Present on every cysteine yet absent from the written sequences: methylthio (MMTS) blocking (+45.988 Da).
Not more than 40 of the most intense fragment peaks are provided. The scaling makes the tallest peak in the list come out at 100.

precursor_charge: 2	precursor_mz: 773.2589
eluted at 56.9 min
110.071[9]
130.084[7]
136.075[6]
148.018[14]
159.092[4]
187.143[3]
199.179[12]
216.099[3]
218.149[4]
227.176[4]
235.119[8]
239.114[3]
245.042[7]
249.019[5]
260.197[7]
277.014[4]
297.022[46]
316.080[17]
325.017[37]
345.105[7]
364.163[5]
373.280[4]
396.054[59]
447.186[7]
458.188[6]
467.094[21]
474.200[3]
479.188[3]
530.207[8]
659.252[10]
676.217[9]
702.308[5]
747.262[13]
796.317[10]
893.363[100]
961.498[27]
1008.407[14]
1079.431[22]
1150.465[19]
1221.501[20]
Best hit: (+26.02)-CCAAADPHECYAK, high, 90%
Precursor error: -1.1 ppm | Share of listed intensity explained: 72% | Backbone bonds with an ion: 8 of 12 | Observed mass: 1544.503 Da
Peaks accounted for:
m/z 218.15: y2
m/z 530.21: y4
m/z 659.25: y5
m/z 796.32: y6
m/z 893.36: y7
m/z 447.19: y7++
m/z 1079.43: y9
m/z 1150.47: y10
m/z 1221.50: y11
m/z 325.02: b2
m/z 396.05: b3
m/z 467.09: b4
m/z 130.08: y1-NH3
m/z 297.02: a2
m/z 235.12: int PH
m/z 364.16: int PHE
m/z 479.19: int DPHE
m/z 747.26: int PHECYA
m/z 110.07: Imm-H
m/z 136.08: Imm-Y

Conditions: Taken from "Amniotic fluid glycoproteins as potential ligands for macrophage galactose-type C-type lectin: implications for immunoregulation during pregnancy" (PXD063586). Species: Homo sapiens. Experimental condition: material: amniotic fluid. Proteins were cut into peptides with trypsin. Spectra were acquired on Orbitrap Exploris 480.